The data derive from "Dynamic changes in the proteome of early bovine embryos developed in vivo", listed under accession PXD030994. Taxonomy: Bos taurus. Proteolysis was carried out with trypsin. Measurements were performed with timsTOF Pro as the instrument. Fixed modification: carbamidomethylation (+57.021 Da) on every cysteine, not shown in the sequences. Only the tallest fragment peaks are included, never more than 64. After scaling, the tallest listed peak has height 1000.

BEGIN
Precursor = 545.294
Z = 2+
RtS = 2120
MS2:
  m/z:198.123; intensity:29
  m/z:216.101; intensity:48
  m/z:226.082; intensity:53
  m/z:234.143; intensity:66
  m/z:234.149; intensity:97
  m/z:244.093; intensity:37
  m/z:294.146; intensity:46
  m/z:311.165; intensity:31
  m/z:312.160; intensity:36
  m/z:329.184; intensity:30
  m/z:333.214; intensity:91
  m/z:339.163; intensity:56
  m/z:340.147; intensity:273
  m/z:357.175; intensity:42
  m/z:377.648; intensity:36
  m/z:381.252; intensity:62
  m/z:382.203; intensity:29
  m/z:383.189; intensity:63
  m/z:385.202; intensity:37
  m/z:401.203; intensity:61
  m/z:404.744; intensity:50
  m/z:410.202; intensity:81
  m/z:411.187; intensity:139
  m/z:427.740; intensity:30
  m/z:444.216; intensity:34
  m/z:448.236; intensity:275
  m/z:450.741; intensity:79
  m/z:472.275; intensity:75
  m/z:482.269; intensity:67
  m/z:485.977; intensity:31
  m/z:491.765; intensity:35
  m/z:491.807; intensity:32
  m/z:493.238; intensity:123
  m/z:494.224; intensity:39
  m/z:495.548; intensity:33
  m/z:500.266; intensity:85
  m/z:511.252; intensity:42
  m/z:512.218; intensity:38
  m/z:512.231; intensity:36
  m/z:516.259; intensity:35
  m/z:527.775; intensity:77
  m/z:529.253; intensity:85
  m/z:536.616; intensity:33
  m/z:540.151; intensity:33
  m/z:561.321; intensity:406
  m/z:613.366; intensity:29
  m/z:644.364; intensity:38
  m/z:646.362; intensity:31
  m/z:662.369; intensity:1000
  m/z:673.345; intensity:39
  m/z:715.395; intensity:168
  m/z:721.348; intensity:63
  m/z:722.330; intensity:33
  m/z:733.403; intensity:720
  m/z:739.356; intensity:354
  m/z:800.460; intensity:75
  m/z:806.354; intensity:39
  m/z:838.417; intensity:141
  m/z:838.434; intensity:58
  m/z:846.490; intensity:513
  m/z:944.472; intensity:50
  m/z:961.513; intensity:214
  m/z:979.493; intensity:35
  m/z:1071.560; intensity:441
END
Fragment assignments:
226.082 → b2-18
234.143 → y2
244.093 → b2
329.184 → a3
333.214 → y3
339.163 → b3-18
340.147 → b3-17
357.175 → b3
401.203 → DLAT internal
410.202 → b4-18
411.187 → b4-17
448.236 → y4
511.252 → b5-18
512.231 → b5-17
529.253 → b5
561.321 → y5
644.364 → y6-18
662.369 → y6
715.395 → y7-18
733.403 → y7
739.356 → b7-18
838.434 → b8-18
846.490 → y8
961.513 → y9
Shortlist:
1. QDLATLDVSK - 99%
Molecular formula: C46H80N12O18; Explained intensity: 67%; Taxon: Bos taurus; Precursor neutral mass: 1088.573 Da